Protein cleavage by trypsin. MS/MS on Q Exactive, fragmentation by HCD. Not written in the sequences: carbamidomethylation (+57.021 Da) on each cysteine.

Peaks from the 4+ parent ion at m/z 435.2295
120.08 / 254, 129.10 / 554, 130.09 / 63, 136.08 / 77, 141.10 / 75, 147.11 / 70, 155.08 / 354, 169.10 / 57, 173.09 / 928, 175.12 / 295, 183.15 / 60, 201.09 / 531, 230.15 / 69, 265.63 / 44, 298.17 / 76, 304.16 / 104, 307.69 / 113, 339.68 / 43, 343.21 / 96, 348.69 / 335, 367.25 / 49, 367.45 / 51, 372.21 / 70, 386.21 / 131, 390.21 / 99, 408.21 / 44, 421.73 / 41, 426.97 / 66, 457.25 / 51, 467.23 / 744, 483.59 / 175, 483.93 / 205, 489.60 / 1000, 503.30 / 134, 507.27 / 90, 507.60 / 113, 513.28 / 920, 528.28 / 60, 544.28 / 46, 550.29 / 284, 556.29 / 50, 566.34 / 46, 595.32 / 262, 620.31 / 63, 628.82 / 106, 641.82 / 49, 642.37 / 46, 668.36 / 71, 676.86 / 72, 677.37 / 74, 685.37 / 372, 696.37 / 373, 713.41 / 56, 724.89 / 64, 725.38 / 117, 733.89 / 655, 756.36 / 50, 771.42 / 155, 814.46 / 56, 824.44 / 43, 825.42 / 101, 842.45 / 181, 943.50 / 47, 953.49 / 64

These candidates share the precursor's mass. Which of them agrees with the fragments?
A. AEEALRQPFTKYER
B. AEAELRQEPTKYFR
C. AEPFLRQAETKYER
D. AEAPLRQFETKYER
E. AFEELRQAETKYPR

D; AEAPLRQFETKYER. Ion matches (b and y): 10 for A, 6 for B, 14 for C, 16 for D and 3 for E.

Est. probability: 0.99
What each peak is: 175.12: y1; 304.16: y2; 467.23: y3; 595.32: y4; 298.17: y4^2; 696.37: y5; 348.69: y5^2; 825.42: y6; 628.82: y9^2; 685.37: y10^2; 733.89: y11^2; 489.60: y11^3; 367.45: y11^4; 513.28: y12^3; 556.29: y13^3; 201.09: b2; 457.25: b8^2; 339.68: y5-18^2; 620.31: y9-17^2; 676.86: y10-17^2; 724.89: y11-18^2; 725.38: y11-17^2; 173.09: a2; 141.10: internal-AP-28; 169.10: internal-AP; 230.15: internal-TK; 367.25: internal-PLR; 642.37: internal-PLRQF; 771.42: internal-PLRQFE; 120.08: F immonium; 136.08: Y immonium